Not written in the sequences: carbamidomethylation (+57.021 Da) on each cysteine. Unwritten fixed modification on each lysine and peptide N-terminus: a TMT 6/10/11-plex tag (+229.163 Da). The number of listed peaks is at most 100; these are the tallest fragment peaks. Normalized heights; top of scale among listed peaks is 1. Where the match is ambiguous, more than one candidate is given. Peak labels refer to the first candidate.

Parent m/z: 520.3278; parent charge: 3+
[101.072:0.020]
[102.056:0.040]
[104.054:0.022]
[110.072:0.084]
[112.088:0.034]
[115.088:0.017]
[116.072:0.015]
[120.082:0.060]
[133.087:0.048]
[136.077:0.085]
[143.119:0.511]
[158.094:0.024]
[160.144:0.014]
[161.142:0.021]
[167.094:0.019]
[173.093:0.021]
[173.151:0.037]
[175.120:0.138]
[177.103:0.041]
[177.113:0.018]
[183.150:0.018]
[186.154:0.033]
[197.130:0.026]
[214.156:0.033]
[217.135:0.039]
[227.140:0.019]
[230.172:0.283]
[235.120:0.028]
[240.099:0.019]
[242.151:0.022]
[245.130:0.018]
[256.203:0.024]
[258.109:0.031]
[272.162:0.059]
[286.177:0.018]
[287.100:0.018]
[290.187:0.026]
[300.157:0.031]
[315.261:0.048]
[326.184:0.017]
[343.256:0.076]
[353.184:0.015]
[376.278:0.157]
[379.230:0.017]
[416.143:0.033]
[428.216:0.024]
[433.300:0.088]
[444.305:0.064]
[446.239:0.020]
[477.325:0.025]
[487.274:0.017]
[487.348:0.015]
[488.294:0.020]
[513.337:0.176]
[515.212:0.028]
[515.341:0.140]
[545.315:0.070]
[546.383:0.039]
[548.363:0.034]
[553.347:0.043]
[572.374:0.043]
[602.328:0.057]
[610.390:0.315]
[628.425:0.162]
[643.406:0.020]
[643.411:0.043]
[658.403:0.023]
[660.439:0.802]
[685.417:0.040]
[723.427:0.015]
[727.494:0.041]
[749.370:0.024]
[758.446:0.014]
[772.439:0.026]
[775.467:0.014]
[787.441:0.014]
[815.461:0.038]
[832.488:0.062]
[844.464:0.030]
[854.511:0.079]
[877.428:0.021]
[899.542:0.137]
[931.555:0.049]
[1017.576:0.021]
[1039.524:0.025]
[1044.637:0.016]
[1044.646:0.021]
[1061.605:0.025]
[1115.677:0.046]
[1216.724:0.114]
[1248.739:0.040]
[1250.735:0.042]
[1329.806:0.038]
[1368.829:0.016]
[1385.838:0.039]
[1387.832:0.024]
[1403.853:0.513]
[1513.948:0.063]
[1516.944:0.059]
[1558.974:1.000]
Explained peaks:
| m/z | ion |
|---|---|
| 112.09 | immonium R-NH3 |
| 158.09 | y1-NH3 |
| 175.12 | y1 |
| 230.17 | intact tag |
| 286.18 | int. TAL |
| 315.26 | a1 |
| 343.26 | b1 |
| 379.23 | y5-H2O++ |
| 444.31 | b2 |
| 487.35 | a3 |
| 515.34 | b3 |
| 572.37 | y3-NH3 |
| 628.43 | b4 |
| 643.41 | y4-NH3 |
| 660.44 | y4 |
| 727.49 | b5 |
| 758.45 | y5-NH3 |
| 775.47 | y5 |
| 815.46 | y6-NH3 |
| 832.49 | y6 |
| 899.54 | b7 |
| 931.56 | y7 |
| 1044.64 | y8 |
| 1115.68 | y9 |
| 1216.72 | y10 |
| 1558.97 | p |
Match: LTALVGDAGKR
Probability correct: 99%
Could also be: none
Theoretical neutral mass: 1557.9608 Da
Precursor error: +0.5 ppm
Share of listed intensity explained: 47%
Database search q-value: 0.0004
Protein's organism: Cupriavidus necator
Neutral mass: 1557.962 Da

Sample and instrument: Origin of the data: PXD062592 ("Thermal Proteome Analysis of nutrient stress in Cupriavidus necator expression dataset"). Organism(s): Cupriavidus necator H16. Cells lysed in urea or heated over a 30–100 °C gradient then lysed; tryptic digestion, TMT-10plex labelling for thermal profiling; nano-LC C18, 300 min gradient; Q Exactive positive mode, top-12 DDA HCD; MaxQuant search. Recorded for this sample: strain: H16; material: cells. Proteins were proteolysed with trypsin. The measurements were made on Q Exactive. The peak lists were processed by MaxQuant, which moves fragments of known charge to their 1+ m/z.